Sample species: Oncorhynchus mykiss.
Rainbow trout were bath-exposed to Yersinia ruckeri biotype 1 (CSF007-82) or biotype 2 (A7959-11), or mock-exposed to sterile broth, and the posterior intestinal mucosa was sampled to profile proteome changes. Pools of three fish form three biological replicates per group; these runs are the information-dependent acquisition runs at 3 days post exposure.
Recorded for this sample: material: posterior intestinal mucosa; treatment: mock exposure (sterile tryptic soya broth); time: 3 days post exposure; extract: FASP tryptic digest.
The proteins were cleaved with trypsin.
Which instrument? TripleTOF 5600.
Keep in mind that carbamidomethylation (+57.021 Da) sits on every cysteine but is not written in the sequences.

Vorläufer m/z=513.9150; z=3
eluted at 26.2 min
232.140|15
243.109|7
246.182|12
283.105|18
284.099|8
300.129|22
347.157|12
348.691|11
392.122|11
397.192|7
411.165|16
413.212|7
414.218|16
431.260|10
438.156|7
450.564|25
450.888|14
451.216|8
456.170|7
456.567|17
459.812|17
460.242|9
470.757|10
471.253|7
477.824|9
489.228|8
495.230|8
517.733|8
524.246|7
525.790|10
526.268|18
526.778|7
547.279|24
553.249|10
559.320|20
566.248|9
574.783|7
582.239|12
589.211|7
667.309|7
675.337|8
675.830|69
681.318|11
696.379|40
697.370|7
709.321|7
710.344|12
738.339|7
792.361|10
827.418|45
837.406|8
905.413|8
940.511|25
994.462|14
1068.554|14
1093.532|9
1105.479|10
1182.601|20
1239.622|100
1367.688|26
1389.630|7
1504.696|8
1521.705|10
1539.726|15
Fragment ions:
- 246.182: y2
- 431.260: y4
- 559.320: y5
- 696.379: y6
- 348.691: y6 2+
- 827.418: y7
- 414.218: y7 2+
- 940.511: y8
- 470.757: y8 2+
- 1068.554: y9
- 1182.601: y10
- 1239.622: y11
- 1367.688: y12
- 456.567: y12 3+
- 526.268: y9-NH3 2+
- 675.830: y12-NH3 2+
- 283.105: b3-H2O
- 1539.726: prec
- 243.109: int. NQ
- 300.129: int. QGN
- 413.212: int. GNQL
Sequence: GDQGNQLMHQNAVK
How sure: very high
Competing matches: -
Share of listed intensity explained: 55%
Backbone bonds with an ion: 10 of 13
Measured neutral mass: 1538.723 Da